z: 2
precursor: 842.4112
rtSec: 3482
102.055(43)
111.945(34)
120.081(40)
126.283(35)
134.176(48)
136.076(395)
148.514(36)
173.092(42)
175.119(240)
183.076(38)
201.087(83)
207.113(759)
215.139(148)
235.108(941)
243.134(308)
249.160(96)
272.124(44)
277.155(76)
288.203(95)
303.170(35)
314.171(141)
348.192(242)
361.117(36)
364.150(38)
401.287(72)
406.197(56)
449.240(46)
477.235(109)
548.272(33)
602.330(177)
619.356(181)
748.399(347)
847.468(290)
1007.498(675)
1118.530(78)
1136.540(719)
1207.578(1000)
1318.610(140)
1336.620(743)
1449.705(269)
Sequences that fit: {"AYLEAEC[+57.0215]VEW[+31.9898]LLR": "very likely"}
Formula: C75H114N18O24S
Theoretical neutral mass: 1682.7974 Da
Matched intensity: 97%
Bonds covered: 11 of 12
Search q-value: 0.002
Observed mass: 1682.808 Da
Residues the ladder does not order: A1-Y2
Fragment ions: 102.055 imm. E, 136.076 imm. Y, 173.092 int EA-CO, 175.119 y1, 183.076 int EA-H2O, 201.087 int EA, 207.113 a2, 215.139 int LE-CO, 235.108 b2, 243.134 int LE, 249.160 int YL-CO, 277.155 int YL, 288.203 y2, 314.171 int LEA, 348.192 b3, 361.117 int AEC[+57.0215], 401.287 y3, 406.197 int YLE, 449.240 a4, 477.235 b4, 548.272 b5, 602.330 y4-NH3, 619.356 y4, 748.399 y5, 847.468 y6, 1007.498 y7, 1118.530 y8-H2O, 1136.540 y8, 1207.578 y9, 1318.610 y10-H2O, 1336.620 y10, 1449.705 y11

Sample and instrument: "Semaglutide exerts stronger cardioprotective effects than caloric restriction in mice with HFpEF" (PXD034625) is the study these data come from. Organism of origin: Mus musculus. Cleavage enzyme: trypsin. The fragmentation method was HCD.